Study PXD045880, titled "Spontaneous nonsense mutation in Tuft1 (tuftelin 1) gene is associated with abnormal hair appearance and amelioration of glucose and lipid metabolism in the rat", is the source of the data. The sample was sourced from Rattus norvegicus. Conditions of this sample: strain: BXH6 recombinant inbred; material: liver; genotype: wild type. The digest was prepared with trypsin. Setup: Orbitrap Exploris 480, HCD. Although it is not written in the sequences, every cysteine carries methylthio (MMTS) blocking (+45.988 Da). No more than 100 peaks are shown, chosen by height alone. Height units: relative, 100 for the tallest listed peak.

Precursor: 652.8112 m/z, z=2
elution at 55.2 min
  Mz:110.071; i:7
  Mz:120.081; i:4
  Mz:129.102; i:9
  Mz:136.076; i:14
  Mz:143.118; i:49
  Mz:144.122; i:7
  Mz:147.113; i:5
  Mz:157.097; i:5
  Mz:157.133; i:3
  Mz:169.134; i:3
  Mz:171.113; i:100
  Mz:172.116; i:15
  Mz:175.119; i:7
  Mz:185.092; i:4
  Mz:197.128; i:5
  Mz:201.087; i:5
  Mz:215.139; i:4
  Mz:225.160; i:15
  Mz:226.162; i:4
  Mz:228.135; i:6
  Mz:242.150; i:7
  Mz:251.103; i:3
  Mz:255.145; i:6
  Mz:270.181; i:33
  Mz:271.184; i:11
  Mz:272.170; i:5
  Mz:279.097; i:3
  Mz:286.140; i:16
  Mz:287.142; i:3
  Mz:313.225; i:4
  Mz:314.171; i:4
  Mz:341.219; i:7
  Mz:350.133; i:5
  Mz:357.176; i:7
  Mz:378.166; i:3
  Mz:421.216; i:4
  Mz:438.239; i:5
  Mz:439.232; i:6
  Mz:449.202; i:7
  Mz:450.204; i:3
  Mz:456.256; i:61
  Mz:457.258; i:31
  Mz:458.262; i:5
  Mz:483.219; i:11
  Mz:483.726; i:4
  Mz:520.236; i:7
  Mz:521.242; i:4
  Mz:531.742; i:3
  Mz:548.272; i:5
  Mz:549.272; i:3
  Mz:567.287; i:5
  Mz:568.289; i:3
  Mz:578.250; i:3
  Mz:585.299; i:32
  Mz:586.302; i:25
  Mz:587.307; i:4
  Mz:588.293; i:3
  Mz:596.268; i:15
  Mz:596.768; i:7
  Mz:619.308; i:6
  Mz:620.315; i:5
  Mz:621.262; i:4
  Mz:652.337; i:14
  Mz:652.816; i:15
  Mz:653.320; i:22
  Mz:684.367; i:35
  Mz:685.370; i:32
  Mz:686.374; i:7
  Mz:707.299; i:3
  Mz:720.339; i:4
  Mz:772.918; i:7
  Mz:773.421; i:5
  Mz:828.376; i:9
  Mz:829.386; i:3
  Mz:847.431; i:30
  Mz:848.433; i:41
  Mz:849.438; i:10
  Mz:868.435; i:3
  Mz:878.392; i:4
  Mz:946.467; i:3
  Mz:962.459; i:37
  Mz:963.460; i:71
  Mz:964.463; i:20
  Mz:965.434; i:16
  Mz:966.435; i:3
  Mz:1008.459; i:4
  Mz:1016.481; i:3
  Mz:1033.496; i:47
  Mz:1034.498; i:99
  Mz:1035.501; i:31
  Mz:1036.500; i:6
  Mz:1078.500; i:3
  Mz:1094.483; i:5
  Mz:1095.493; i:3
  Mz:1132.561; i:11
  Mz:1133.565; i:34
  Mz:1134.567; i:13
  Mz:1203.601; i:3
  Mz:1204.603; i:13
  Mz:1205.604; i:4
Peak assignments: 175.119 is y1 +R; 828.376 is y6; 965.434 is y7 +H; 483.219 is y7 2+; 1094.483 is y8 +E; 596.268 is y9 2+ +P; 110.071 is imm H; 136.076 is imm Y; 596.768 is y9 2+ M+1; 829.386 is y6 M+1; 966.435 is y7 M+1; 1095.493 is y8 M+1
Putative peptide: LPEHCIEYVR
Match probability: 0.90
Formula: C57H89N15O16S2
Error: +1.9 ppm
Share of listed intensity explained: 8%
Cleavages seen: 5 of 9
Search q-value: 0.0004
Source protein: NEDD8-activating enzyme E1 catalytic subunit (Uba3, Q99MI7)
Residues: 245-254
Organism: Rattus norvegicus
Observed mass: 1303.608 Da
Stretches of unproven order: C5-V9
Likely co-fragmented peptide: VAVADYVEPSPR, charge 2, m/z 651.84; its peaks: 171.113 is b2; 270.181 is b3; 272.170 is y2; 341.219 is b4; 456.256 is y4; 585.299 is y5; 619.308 is b6; 684.367 is y6; 847.431 is y7; 962.459 is y8; 1033.496 is y9; 1132.561 is y10; 1203.601 is y11